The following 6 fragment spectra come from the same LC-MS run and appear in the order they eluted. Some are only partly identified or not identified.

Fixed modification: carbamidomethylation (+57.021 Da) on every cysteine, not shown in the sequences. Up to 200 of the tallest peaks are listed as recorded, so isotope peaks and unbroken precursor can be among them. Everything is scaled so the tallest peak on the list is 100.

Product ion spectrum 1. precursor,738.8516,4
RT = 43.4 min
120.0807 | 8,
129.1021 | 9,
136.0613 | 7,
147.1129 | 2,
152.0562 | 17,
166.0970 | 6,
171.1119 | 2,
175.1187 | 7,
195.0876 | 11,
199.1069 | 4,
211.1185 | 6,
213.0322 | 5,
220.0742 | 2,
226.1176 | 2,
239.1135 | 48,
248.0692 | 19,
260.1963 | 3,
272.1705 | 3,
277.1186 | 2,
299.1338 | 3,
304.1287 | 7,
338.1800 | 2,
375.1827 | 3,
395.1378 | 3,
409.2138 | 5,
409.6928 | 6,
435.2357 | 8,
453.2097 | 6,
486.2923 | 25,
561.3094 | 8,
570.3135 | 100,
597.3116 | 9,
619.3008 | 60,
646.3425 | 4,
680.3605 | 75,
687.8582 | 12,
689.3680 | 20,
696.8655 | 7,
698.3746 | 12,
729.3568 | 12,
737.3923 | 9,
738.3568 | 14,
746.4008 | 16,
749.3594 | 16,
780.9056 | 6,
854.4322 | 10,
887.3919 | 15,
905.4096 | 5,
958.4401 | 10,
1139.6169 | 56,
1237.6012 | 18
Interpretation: KNQTALDALHAQTVSQTAASS[Phospho]PQDAYR
Match confidence: 0.85
Neutral mass: 2951.377 Da
Peak identities:
m/z 175.1187: y1
m/z 226.1176: b2-NH3
m/z 338.1800: y2
m/z 375.1827: y6²⁺
m/z 409.6928: y7-H3PO4²⁺
m/z 453.2097: y8-H3PO4²⁺
m/z 646.3425: b12²⁺
m/z 687.8582: b13-H2O²⁺
m/z 696.8655: b13²⁺
m/z 746.4008: b14²⁺
m/z 749.3594: y6
m/z 780.9056: b15-H2O²⁺
m/z 905.4096: y8-H3PO4

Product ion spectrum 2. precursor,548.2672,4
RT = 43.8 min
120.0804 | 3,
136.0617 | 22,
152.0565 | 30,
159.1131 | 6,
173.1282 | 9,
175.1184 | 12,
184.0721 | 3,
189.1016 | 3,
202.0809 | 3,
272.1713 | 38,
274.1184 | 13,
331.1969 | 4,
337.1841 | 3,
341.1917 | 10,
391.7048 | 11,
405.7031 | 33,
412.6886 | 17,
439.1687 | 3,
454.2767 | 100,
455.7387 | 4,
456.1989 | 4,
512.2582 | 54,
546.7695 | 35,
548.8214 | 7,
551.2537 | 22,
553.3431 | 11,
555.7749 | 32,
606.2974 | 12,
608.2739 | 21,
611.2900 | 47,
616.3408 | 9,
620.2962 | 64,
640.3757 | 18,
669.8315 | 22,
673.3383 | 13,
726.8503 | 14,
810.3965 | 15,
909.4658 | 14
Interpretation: RPGQSFHVNSEVNSVLS[Phospho]PR
Match confidence: 0.99
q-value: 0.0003
Neutral mass: 2189.040 Da
Peak identities:
m/z 120.0804: F immonium
m/z 175.1184: y1
m/z 184.0721: internal NS-H2O
m/z 202.0809: internal NS
m/z 272.1713: y2
m/z 341.1917: y3-H3PO4
m/z 405.7031: b7²⁺
m/z 439.1687: y3
m/z 454.2767: y4-H3PO4
m/z 512.2582: b9²⁺
m/z 553.3431: y5-H3PO4
m/z 555.7749: b10²⁺
m/z 611.2900: b11-H2O²⁺
m/z 620.2962: b11²⁺
m/z 640.3757: y6-H3PO4
m/z 669.8315: b12²⁺
m/z 673.3383: b6
m/z 726.8503: b13²⁺
m/z 810.3965: b7
m/z 909.4658: b8

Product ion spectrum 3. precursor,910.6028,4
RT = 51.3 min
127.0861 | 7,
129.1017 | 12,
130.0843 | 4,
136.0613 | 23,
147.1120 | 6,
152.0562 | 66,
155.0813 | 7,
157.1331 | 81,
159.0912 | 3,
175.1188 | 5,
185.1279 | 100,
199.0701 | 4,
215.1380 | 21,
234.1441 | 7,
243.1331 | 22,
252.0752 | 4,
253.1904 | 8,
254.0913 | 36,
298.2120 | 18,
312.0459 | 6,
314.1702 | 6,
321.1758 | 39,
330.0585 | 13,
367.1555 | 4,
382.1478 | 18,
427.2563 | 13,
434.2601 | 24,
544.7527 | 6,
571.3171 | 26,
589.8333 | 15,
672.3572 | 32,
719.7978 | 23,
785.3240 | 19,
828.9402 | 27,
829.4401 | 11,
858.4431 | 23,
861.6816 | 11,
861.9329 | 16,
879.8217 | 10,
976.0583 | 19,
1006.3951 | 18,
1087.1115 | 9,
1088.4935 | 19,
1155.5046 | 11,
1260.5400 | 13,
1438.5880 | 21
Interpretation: IALESEGRPEEQMES[Phospho]DNCS[Phospho]GGDDDWTHLSSK
Match confidence: 0.40
Next best: IALES[Phospho]EGRPEEQMESDNCS[Phospho]GGDDDWTHLSSK, probability 0.35; IALES[Phospho]EGRPEEQMES[Phospho]DNCSGGDDDWTHLSSK, probability 0.10
Localization is not certain.
Neutral mass: 3638.382 Da
Peak identities (top candidate):
m/z 129.1017: y1-H2O
m/z 130.0843: y1-NH3
m/z 147.1120: y1
m/z 157.1331: a2
m/z 159.0912: W immonium
m/z 185.1279: b2
m/z 215.1380: internal LE-CO
m/z 234.1441: y2
m/z 243.1331: internal LE
m/z 298.2120: b3
m/z 314.1702: internal ALE
m/z 321.1758: y3
m/z 427.2563: b4
m/z 434.2601: y4
m/z 544.7527: y9²⁺
m/z 571.3171: y5
m/z 858.4431: y7
m/z 879.8217: y15²⁺
m/z 1088.4935: y9
m/z 1260.5400: y11

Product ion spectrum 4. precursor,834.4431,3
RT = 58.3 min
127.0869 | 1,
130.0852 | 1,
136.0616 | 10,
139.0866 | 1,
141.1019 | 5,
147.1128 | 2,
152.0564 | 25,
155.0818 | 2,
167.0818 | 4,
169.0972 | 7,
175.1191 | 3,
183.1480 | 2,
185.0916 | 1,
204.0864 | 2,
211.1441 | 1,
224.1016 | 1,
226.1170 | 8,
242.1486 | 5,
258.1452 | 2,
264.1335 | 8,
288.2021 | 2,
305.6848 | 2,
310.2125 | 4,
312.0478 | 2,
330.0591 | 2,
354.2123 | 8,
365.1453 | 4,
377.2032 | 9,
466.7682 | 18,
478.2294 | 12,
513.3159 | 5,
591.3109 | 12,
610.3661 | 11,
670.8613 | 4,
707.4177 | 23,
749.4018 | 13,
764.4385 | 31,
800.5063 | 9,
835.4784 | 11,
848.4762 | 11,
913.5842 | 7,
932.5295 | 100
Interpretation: S[Phospho]PPKVPIVIQDDSLPAGPPPQIR
Match confidence: 0.98
Neutral mass: 2500.307 Da
Peak identities:
m/z 127.0869: internal GP-CO
m/z 141.1019: internal PA-CO
m/z 155.0818: internal GP
m/z 167.0818: b2-H3PO4
m/z 169.0972: internal PA
m/z 175.1191: y1
m/z 183.1480: internal PI-CO
m/z 211.1441: internal PI
m/z 226.1170: internal PQ
m/z 242.1486: internal IQ
m/z 264.1335: b3-H3PO4
m/z 288.2021: y2
m/z 305.6848: y5²⁺
m/z 310.2125: internal VPI
m/z 354.2123: y6²⁺
m/z 466.7682: y9²⁺
m/z 513.3159: y4
m/z 610.3661: y5
m/z 707.4177: y6
m/z 764.4385: y7
m/z 800.5063: b8-H3PO4
m/z 913.5842: b9-H3PO4
m/z 932.5295: y9

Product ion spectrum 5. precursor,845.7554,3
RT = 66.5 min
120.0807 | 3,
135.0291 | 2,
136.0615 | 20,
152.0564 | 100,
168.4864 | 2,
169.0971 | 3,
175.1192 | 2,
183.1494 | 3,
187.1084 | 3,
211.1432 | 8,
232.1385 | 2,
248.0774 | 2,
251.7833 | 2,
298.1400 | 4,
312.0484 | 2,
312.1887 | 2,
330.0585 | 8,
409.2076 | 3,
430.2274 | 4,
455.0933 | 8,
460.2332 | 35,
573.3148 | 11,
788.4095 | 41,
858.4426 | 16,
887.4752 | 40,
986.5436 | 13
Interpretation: VSEPLLSATSAS[Phospho]PTQVVSQLPMGR
Match confidence: 0.60
Next best: VSEPLLS[Phospho]ATSASPTQVVSQLPMGR, probability 0.10; VSEPLLSATS[Phospho]ASPTQVVSQLPMGR, probability 0.05
Localization is not certain.
Neutral mass: 2534.244 Da
Peak identities (top candidate):
m/z 169.0971: b2-H2O
m/z 175.1192: y1
m/z 183.1494: internal PL-CO
m/z 187.1084: b2
m/z 211.1432: internal PL
m/z 232.1385: y2
m/z 298.1400: b3-H2O
m/z 460.2332: y4
m/z 573.3148: y5
m/z 788.4095: y7
m/z 887.4752: y8
m/z 986.5436: y9

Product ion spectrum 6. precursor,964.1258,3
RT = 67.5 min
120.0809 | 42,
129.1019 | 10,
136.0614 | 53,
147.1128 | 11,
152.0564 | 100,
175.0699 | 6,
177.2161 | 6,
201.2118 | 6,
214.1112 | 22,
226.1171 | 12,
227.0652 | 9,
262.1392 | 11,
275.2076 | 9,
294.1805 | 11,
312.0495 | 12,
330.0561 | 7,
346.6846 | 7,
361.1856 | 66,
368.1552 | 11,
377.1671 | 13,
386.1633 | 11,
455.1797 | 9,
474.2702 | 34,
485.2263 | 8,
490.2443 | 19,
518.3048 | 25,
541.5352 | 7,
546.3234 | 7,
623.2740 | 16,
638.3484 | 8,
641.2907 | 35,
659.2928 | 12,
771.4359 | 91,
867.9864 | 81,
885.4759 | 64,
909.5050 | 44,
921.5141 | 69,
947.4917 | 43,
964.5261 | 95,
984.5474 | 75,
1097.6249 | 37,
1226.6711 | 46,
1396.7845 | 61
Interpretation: SSGTAS[Phospho]SVAFT[Phospho]PLQGLEIVNPQAAEKK
Match confidence: 0.35
Next best: SSGTASS[Phospho]VAFT[Phospho]PLQGLEIVNPQAAEKK, probability 0.25; SSGT[Phospho]ASSVAFT[Phospho]PLQGLEIVNPQAAEKK, probability 0.20; SS[Phospho]GTASSVAFT[Phospho]PLQGLEIVNPQAAEKK, probability 0.10
Localization is not certain.
Neutral mass: 2889.356 Da
Peak identities (top candidate):
m/z 120.0809: F immonium
m/z 129.1019: y1-H2O
m/z 147.1128: y1
m/z 175.0699: b2
m/z 226.1171: internal PQ
m/z 275.2076: y2
m/z 386.1633: b5-H2O
m/z 546.3234: y5
m/z 638.3484: internal PLQGLE
m/z 659.2928: b8-H3PO4
m/z 771.4359: y7
m/z 867.9864: y16²⁺
m/z 885.4759: y8
m/z 909.5050: y17-H3PO4²⁺
m/z 984.5474: y9
m/z 1097.6249: y10
m/z 1226.6711: y11
m/z 1396.7845: y13

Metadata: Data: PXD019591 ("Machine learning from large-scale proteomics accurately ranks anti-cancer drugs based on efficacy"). The material is from Homo sapiens. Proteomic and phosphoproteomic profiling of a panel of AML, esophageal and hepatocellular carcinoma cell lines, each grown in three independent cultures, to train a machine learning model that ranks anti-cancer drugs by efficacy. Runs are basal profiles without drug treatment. Experimental condition: material: cancer cell line. Digestion protease: trypsin. Measurements were performed with Q Exactive Plus as the instrument.